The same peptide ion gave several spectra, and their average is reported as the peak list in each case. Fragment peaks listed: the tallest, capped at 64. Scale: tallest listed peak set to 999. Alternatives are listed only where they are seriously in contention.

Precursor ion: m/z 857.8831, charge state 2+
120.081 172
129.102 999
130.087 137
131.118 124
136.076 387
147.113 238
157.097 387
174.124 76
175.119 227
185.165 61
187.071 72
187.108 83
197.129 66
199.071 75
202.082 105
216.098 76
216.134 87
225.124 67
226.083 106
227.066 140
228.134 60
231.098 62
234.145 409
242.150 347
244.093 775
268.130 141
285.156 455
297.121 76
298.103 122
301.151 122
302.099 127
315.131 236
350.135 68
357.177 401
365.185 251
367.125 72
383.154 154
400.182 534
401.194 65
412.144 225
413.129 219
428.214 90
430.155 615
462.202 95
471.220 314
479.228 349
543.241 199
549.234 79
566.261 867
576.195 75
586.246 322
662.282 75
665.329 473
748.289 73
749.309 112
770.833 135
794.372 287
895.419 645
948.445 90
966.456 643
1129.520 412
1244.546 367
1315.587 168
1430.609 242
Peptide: (carb)-IQDADYATEVSNMSK
P(correct): 0.99
Runners-up: none in contention
Modifications: carbamylation on the N-terminus; Molecular formula: C70H111N19O29S; Monoisotopic mass: 1713.7516 Da; Intensity explained: 79%; Protein match: Flagellin (fliC, P04949); Position in protein: 456-470; Protein's organism: Escherichia coli
Annotated peaks: 147.113 [y1] | 234.145 [y2] | 365.185 [y3] | 479.228 [y4] | 566.261 [y5] | 665.329 [y6] | 794.372 [y7] | 895.419 [y8] | 966.456 [y9] | 1129.520 [y10] | 1244.546 [y11] | 1315.587 [y12] | 1430.609 [y13] | 157.097 [b1] | 285.156 [b2] | 400.182 [b3] | 471.220 [b4] | 586.246 [b5] | 749.309 [b6] | 130.087 [y1-17] | 216.134 [y2-18] | 462.202 [y4-17] | 549.234 [y5-17] | 948.445 [y9-18] | 770.833 [y14-18^2] | 268.130 [b2-17] | 383.154 [b3-17] | 129.102 [a1] | 187.071 [internal DA] | 187.108 [internal VS] | 202.082 [internal SN] | 216.098 [internal QD-28] | 231.098 [internal TE] | 244.093 [internal QD] | 301.151 [internal VSN] | 302.099 [internal DAD] | 315.131 [internal QDA] | 350.135 [internal ADY] | 430.155 [internal QDAD] | 136.076 [imm. Y]

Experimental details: Organism(s): Escherichia coli. MS/MS fragmentation: HCD.